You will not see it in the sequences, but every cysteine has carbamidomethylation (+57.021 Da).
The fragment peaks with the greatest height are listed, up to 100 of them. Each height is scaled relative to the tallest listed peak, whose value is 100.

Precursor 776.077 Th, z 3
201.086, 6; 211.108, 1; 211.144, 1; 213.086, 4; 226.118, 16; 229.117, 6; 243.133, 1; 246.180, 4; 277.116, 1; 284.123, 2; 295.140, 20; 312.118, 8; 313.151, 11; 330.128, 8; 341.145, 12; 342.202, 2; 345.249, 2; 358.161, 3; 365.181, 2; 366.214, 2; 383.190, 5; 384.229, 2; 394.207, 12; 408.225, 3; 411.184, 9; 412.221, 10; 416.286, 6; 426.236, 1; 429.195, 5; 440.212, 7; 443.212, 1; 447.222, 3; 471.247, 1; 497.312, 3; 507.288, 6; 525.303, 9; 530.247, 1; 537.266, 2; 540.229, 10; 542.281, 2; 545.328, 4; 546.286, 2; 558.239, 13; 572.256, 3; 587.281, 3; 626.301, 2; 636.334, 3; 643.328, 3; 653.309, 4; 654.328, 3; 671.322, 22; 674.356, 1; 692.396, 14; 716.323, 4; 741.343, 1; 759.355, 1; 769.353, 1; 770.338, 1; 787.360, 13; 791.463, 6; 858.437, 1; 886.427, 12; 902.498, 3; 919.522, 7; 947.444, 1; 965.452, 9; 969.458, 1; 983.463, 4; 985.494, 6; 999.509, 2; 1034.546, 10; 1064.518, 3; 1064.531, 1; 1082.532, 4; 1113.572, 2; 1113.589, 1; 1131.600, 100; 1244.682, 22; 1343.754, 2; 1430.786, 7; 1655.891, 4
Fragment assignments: 246.18 (y2), 345.25 (y3), 416.29 (y4), 545.33 (y5), 692.40 (y6), 791.46 (y7), 919.52 (y8), 1034.55 (y9), 1131.60 (y10), 1244.68 (y11), 1343.75 (y12), 1430.79 (y13), 1655.89 (y15), 201.09 (b2), 330.13 (b3), 429.20 (b4), 558.24 (b5), 671.32 (b6), 983.46 (b9), 1082.53 (b10), 902.50 (y8-NH3), 1113.59 (y10-H2O), 312.12 (b3-H2O), 411.18 (b4-H2O), 540.23 (b5-H2O), 653.31 (b6-H2O), 965.45 (b9-H2O), 1064.53 (b10-H2O), 530.25 (a5), 643.33 (a6), 211.11 (int EV-H2O), 211.14 (int IP), 213.09 (int PD), 226.12 (int PQ), 229.12 (int EV), 243.13 (int EI), 277.12 (int FE), 295.14 (int PQS-H2O), 313.15 (int PQS), 341.15 (int PDQ), 342.20 (int VEI), 358.16 (int EVE), 412.22 (int PQSV), 426.24 (int IPQS), 440.21 (int PDQV), 447.22 (int VFEA), 525.30 (int PQSVL), 587.28 (int PDQVF), 716.32 (int PDQVFE)
Leading candidate: EAEVEIPQSVLPDQVFEAVVK [secure, 99%]
Intensity explained: 80% | From protein: Cytochrome f (petA, P26293) | Residues: 71-91 | Precursor neutral mass: 2325.209 Da | Order not fixed by the main ion series: E1-A2, P7-Q8, V20-K21

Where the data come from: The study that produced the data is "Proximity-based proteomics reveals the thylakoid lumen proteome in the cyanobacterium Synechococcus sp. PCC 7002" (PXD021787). The study's record names Synechococcus sp. and Picosynechococcus sp. PCC 7002. Peptides were produced with trypsin as the protease. Instrument = Q Exactive HF-X. Fragment m/z values are singly charged equivalents where a charge could be assigned, and as recorded otherwise.